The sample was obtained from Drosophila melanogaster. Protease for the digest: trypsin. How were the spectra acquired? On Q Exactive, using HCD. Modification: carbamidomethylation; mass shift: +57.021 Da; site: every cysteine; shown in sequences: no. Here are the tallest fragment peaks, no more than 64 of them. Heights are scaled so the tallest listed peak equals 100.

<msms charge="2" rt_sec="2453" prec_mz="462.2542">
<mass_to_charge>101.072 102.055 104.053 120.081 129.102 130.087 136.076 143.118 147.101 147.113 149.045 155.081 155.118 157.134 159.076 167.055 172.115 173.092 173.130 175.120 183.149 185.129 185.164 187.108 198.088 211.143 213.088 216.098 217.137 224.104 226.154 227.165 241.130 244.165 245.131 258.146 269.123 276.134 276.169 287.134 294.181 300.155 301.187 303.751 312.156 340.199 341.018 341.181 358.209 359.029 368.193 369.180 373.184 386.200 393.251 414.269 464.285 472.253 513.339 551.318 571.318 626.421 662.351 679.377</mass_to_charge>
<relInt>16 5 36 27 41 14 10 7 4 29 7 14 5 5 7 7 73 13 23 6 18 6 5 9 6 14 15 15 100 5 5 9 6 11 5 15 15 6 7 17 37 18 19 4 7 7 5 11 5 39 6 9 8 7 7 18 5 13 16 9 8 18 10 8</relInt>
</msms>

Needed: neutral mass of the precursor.
A neutral mass of 922.494 Da follows from (m/z − 1.00728) × 2.

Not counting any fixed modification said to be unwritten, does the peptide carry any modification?
No, none to report.

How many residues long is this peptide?
Residues: 8.

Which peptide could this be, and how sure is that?
MIQSAVFK, near certain, 99%

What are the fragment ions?
mz,ion
101.072,Q immonium
104.053,M immonium
120.081,F immonium
129.102,y1-H2O
130.087,y1-NH3
147.113,y1
217.137,a2
245.131,b2
258.146,int SAV
269.123,int QSA-H2O
276.169,y2-H2O
287.134,int QSA
294.181,y2
386.200,int QSAV
393.251,y3
464.285,y4
551.318,y5
662.351,y6-NH3
679.377,y6
Probably co-isolated: EAPLVLGPK, 2+, precursor 462.28. Ions: y2 244.165, y3 301.187, y4 414.269, y5 513.339, y6 626.421